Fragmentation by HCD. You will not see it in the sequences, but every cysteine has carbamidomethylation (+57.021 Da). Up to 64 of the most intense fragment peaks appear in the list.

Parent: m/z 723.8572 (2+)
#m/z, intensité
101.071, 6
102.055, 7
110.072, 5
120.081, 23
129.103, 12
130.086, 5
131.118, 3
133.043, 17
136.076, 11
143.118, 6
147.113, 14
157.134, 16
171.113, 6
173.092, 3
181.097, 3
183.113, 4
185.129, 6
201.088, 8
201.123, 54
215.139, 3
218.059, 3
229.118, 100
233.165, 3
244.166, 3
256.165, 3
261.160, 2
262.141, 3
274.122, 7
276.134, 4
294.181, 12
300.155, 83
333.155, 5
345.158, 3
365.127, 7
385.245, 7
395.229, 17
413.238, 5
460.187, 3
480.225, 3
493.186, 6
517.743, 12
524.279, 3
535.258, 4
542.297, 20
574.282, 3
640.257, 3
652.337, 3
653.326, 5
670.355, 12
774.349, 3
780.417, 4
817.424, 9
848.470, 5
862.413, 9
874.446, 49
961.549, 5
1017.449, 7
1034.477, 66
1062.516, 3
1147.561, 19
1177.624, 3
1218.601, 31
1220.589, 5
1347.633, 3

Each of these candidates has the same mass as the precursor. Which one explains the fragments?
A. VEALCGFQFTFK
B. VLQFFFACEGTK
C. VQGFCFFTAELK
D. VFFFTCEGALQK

Which one? A, VEALCGFQFTFK. b and y ions matched: 16 for A, 4 for B, 2 for C and 2 for D.

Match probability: 99%
Peaks accounted for: b2 229.12, b3 300.16, y8 1034.48, a2 201.12, y7 874.45, y10 1218.60, immonium F 120.08, y4 542.30, y9 1147.56, y3 395.23, immonium C(cam) 133.04, internal AL-CO 157.13, y1 147.11, y8++ 517.74, y1-H2O 129.10, y5 670.36, y2 294.18, y6 817.42, internal EA 201.09, internal CGF 365.13, y8-NH3 1017.45, immonium E 102.06, internal LC 274.12, a4 385.25, immonium Q 101.07, internal CGFQ 493.19, internal AL 185.13, b4 413.24, internal GFQ 333.16, y5-NH3 653.33, y1-NH3 130.09, internal FQ 276.13, y11 1347.63, internal ALC 345.16, y9++ 574.28, internal CG 218.06, internal EA-CO 173.09, internal GFQF 480.23